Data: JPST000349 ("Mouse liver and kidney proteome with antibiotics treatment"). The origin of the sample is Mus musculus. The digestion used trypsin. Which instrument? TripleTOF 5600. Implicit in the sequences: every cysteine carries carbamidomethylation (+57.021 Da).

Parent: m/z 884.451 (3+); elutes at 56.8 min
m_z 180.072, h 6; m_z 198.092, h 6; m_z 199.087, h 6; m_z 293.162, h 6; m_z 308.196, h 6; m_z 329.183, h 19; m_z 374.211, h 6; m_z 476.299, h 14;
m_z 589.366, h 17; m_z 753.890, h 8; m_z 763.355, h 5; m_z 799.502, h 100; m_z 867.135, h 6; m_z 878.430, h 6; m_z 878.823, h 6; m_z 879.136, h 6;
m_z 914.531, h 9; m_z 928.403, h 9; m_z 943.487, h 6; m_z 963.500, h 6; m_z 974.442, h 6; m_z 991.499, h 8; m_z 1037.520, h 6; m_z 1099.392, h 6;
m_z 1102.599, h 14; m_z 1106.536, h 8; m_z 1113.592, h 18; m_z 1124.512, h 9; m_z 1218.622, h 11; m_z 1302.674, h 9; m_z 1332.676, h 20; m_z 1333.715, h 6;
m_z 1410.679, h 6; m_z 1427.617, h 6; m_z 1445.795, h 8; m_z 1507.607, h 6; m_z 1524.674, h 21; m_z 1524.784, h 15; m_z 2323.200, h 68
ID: QSLPPVTTHNMIDDSTDPILSTIR
Chance of being right: 0.90
Mods: none
Monoisotopic mass: 2650.3272 Da
Bond coverage: 7 of 23
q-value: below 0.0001
Species: Mus musculus
Peak annotations: {"589.366": "y5", "799.502": "y7", "914.531": "y8", "1102.599": "y10", "1332.676": "y12", "2323.200": "y21", "1218.622": "y22^2+", "329.183": "b3", "943.487": "b9-H2O", "1302.674": "b12-NH3", "878.430": "prec-H2O^3+", "308.196": "int(LPP)"}